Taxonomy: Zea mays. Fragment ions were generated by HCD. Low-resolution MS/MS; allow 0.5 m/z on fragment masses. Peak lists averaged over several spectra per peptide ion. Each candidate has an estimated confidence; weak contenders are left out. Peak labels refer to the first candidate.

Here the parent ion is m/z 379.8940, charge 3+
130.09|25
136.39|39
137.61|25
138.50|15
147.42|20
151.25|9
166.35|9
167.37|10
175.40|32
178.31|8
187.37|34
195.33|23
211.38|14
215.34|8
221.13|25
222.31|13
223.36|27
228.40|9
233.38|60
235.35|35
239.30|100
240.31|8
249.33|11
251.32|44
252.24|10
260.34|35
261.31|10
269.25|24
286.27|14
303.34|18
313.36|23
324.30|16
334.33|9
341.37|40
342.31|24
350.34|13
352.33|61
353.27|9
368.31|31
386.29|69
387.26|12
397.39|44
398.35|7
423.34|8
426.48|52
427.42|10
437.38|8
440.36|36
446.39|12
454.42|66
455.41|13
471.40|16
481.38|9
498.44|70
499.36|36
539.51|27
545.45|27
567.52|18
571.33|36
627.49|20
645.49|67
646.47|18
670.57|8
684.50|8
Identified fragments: 175.40 -> y(1), 286.27 -> y(4)++ or y(2)-NH3, 303.34 -> y(2), 313.36 -> a(3), 324.30 -> b(3)-NH3, 341.37 -> b(3), 423.34 -> y(3)-NH3, 437.38 -> b(4)-NH3, 440.36 -> y(3), 454.42 -> b(4), 455.41 -> b(4) M+1, 567.52 -> b(5), 571.33 -> y(4), 670.57 -> a(6), 684.50 -> y(5)
Candidates, best first:
* RALLIMHQR - 0.99
PTMs: none
Intensity explained: 21%
Stretches of unproven order: R1-L3